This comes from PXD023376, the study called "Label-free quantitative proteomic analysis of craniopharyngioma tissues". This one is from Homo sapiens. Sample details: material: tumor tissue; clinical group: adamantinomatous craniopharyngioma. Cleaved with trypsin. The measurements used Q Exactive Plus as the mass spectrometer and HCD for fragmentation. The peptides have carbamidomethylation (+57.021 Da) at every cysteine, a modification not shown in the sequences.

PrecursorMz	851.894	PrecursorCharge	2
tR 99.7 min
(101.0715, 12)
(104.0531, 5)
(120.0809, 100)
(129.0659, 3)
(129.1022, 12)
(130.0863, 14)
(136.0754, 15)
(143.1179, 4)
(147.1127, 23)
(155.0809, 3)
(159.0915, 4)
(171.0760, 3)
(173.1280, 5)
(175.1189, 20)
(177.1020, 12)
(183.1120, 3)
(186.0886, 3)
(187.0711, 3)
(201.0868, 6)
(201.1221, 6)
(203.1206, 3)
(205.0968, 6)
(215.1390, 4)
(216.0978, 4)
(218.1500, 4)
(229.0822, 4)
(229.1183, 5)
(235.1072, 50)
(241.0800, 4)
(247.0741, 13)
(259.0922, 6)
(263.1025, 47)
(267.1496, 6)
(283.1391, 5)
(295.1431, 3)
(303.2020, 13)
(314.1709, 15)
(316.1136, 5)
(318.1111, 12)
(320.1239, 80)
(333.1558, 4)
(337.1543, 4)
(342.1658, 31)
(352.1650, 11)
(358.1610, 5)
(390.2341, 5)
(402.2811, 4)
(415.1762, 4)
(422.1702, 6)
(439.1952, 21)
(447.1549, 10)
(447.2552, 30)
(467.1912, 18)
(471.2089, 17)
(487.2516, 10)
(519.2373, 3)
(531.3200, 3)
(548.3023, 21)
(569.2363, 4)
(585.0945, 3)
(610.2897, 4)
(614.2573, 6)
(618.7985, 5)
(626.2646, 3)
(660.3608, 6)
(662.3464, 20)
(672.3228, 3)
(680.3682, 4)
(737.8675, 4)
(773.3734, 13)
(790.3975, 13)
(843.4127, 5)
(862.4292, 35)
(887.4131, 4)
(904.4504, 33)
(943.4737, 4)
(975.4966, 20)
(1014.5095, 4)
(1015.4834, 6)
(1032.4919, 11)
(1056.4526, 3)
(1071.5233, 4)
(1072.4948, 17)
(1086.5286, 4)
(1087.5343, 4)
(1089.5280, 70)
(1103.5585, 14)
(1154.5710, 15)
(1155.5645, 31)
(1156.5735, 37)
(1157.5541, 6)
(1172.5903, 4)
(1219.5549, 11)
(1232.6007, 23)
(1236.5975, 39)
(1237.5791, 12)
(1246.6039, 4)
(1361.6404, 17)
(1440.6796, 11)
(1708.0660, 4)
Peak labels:
y1 +K: 147.1127
y2 +K[Formyl]: 303.2020
y3 +S: 390.2341
y4 +G: 447.2552
y5 +T: 548.3023
y6 +N: 662.3464
y7 +Q: 790.3975
y8 +N: 904.4504
y10 +GQ: 1089.5280
y11 +F: 1236.5975
y11^2: 618.7985
y13 +GF: 1440.6796
b2 +DF: 263.1025
b3 +G: 320.1239
b4 +F: 467.1912
b5 +F: 614.2573
y1-18: 129.1022
y1-17: 130.0863
y7-17: 773.3734
y8-17: 887.4131
y9-17: 1015.4834
y10-18: 1071.5233
y10-17: 1072.4948
y11-17: 1219.5549
y11-17^2: 610.2897
a2: 235.1072
a4: 439.1952
internal-FG-28: 177.1020
internal-GQ: 186.0886
internal-FG: 205.0968
internal-NT: 216.0978
internal-FF-28: 267.1496
internal-FF: 295.1431
internal-FGQ: 333.1558
internal-FGF: 352.1650
immonium Q: 101.0715
immonium F: 120.0809
Likeliest peptide: DFGFFGQNQNTGSK[Formyl]K
Reliability: 80%
Other contenders: DFGFFGQNQNTGS[Formyl]KK (confidence 10%)
Same sequence; the site is what is uncertain.
Species: Homo sapiens; Measured neutral mass: 1701.773 Da